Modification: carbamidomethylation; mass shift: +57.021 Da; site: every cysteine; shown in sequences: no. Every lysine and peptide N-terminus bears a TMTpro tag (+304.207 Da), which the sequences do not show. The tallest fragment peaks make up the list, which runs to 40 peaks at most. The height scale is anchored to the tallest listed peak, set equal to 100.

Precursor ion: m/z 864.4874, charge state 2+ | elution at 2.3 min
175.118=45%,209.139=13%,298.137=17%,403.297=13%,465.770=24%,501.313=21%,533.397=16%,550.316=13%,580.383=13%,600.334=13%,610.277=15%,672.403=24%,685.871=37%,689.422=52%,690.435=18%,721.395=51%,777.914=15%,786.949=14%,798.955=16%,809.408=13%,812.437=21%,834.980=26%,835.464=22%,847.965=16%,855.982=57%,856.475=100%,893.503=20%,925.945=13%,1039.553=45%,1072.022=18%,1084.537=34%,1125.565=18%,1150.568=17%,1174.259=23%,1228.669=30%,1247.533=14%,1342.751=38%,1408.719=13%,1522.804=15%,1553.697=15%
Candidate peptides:
1. RVEPGSPAEAAALR 60%
Observed mass: 1726.960 Da
Assignments: {"precursor-NH3++": 855.982, "b3": 689.422, "y1": 175.118, "y11": 1039.553, "b3-NH3": 672.403, "y5": 501.313, "y12-H2O": 1150.568, "internal-PAE": 298.137}

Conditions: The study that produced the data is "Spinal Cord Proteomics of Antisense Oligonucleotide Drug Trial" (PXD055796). The sample originates from Homo sapiens. Experimental condition: run type: fraction series; material: spinal cord tissue; extract: high-pH reversed-phase peptide fraction; fraction: 60. Proteolysis was carried out with trypsin. Setup: Orbitrap Astral, HCD.